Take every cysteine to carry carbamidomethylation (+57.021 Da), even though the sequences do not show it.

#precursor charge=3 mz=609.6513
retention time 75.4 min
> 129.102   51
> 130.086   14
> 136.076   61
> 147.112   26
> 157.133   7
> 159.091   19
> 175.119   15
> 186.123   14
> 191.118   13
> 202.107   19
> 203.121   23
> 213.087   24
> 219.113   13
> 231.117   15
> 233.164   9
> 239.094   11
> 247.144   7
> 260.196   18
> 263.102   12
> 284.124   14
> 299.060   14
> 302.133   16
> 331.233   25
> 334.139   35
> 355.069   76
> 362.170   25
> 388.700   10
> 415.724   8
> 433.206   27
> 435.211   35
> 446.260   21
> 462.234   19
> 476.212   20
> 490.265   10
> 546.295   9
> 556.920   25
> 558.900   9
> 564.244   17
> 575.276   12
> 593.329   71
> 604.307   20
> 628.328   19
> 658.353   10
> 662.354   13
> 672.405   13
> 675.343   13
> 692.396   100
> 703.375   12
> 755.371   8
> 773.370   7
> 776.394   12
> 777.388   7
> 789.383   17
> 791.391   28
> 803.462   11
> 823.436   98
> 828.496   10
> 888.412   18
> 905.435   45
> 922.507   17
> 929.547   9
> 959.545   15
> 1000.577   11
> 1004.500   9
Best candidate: (ac)-STAKPTYNVMVFDAIK (0.99)
Modifications: acetylation on the N-terminus; Elemental formula: C83H131N19O25S; Cleavages seen: 11 of 15; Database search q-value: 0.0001; Residues the ladder does not order: S1-A3, K4-T6
Fragment matches: y1-H2O (129.10) | y1-NH3 (130.09) | imm. Y (136.08) | y1 (147.11) | int. VM-CO (203.12) | b2-H2O (213.09) | int. VM (231.12) | int. VF (247.14) | y2 (260.20) | int. FD (263.10) | b3-H2O (284.12) | b3 (302.13) | y3 (331.23) | int. FDA (334.14) | int. PTY (362.17) | int. VFDA (433.21) | y4 (446.26) | int. PTYN (476.21) | int. KPTY (490.27) | y5 (593.33) | b6 (628.33) | y6 (692.40) | b7 (791.39) | y7 (823.44) | b8-NH3 (888.41) | b8 (905.44) | y8 (922.51) | b9 (1004.50)

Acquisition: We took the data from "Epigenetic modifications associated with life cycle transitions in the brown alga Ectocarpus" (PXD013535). Species of origin: Ectocarpus siliculosus. Sample conditions: strain: Ec32; material: histones from isolated nuclei; extract: acid-extracted histones, SDS-PAGE gel band, protease digest. Enzyme used for proteolysis: trypsin. Spectra from Q Exactive HF-X, fragmentation method HCD.